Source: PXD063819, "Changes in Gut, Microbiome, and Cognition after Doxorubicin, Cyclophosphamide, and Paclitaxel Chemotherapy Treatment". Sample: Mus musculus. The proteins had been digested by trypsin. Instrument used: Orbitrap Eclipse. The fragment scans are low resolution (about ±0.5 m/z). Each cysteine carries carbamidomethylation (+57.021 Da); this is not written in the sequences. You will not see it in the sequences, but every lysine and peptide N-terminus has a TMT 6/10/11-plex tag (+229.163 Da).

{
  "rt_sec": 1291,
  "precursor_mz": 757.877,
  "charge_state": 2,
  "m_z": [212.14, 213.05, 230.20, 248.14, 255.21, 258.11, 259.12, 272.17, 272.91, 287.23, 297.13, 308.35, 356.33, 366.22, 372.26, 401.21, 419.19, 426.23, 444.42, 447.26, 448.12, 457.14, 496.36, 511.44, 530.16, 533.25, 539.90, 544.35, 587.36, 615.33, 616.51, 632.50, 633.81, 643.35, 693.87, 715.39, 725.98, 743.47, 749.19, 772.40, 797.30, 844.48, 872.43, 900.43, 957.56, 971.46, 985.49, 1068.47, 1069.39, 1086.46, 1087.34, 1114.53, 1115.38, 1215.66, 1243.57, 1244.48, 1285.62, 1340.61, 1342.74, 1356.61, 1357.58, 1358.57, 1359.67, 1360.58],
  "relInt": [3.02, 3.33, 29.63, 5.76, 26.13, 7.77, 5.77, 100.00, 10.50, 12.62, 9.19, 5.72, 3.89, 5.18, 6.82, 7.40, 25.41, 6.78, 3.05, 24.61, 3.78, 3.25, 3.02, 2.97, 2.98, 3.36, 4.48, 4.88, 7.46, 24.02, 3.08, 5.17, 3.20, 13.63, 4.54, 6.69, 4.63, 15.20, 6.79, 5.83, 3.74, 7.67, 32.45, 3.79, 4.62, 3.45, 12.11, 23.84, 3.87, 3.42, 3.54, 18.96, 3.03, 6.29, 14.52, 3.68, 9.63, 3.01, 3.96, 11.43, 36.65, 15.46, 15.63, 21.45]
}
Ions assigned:
ion	m/z
y(2)	272.17
b(6)	872.43
y(2)-NH3	255.21
a(2)	419.19
b(2)	447.26
b(4)	615.33
y(9)	1068.47
b(8)	1114.53
b(5)	743.47
b(9)	1243.57
y(5)	643.35
b(1)	287.23
b(7)	985.49
a(6)	844.48
a(4)	587.36
y(3)	401.21
a(5)	715.39
a(9)	1215.66
y(6)	772.40
b(3)	544.35
a(7)	957.56
y(9) isotope	1069.39
y(7)	900.43
b(2) isotope	448.12
b(9) isotope	1244.48
y(8)	971.46
b(4) isotope	616.51
b(8) isotope	1115.38
b(10)	1340.61
y(4)	530.16
First choice: GCPAQELEEPR - 0.99
Intensity explained: 61%; Cleavages seen: 10 of 10; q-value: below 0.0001; Protein: Integrin beta-7 (Itgb7, P26011); Position in protein: 90-100; Organism: Mus musculus; Order taken from the database: none